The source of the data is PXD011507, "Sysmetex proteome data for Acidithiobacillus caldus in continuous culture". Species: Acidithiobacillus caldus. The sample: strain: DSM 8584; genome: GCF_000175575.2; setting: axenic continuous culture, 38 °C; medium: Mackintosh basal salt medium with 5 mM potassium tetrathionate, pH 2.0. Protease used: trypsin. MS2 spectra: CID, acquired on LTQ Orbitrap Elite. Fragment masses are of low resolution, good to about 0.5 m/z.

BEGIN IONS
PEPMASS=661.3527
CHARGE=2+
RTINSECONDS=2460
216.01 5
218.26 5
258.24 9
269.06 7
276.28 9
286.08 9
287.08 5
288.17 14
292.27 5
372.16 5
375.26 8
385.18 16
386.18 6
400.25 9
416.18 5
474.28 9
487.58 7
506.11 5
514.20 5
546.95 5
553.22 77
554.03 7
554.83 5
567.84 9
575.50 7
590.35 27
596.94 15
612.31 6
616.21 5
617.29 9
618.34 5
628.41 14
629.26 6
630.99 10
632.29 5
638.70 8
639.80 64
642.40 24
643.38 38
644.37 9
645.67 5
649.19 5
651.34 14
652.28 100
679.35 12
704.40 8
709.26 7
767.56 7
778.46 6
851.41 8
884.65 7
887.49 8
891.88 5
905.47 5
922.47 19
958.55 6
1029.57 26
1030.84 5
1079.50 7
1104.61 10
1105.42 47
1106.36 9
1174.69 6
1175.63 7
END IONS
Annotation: y2 (218.26), y5 (617.29), y6 (704.40), y7 (851.41), y8 (922.47), y10++ (546.95), b4 (400.25), b10 (1104.61), b10++ (553.22), b11 (1175.63), y8-NH3 (905.47), b3-H2O (269.06), b9-NH3 (958.55), a4 (372.16), y11++ or a6 (590.35), parent-H2O++ (652.28)
Peptide call: [Carbamyl]-VSGIAFSRNEAK
Conf.: fairly confident
Modifications: carbamylation on the N-terminus
Chemical formula: C56H92N18O19
Monoisotopic mass: 1320.6786 Da
Precursor error: +9.2 ppm
Explained intensity: 37%
Backbone bonds with an ion: 7 of 11
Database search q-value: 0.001